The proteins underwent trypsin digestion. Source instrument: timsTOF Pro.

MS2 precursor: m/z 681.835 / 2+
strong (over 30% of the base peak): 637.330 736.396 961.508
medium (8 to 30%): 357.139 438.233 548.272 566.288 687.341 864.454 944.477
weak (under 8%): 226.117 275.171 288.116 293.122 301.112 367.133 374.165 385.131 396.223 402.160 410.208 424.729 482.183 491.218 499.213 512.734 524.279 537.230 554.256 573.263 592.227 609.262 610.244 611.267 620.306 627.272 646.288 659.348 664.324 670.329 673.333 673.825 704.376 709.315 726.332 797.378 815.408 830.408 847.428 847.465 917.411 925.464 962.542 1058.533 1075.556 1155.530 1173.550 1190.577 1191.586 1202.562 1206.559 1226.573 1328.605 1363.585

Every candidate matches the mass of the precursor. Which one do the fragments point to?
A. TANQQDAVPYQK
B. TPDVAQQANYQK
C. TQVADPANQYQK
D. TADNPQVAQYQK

Best fit: D

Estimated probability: 99%
Peak annotations: 275.171: y2, 438.233: y3, 566.288: y4, 637.330: y5, 736.396: y6, 864.454: y7, 961.508: y8, 1075.556: y9, 1190.577: y10, 288.116: b3, 402.160: b4, 499.213: b5, 627.272: b6, 797.378: b8, 620.306: y5-NH3, 847.428: y7-NH3, 944.477: y8-NH3, 1058.533: y9-NH3, 1173.550: y10-NH3, 385.131: b4-NH3, 482.183: b5-NH3, 609.262: b6-H2O, 610.244: b6-NH3, 709.315: b7-NH3, 374.165: a4, 226.117: PQ internal, 301.112: ADN internal, 396.223: PQVA internal, 524.279: PQVAQ internal, 687.341: PQVAQY internal, 1191.586: y10 iso1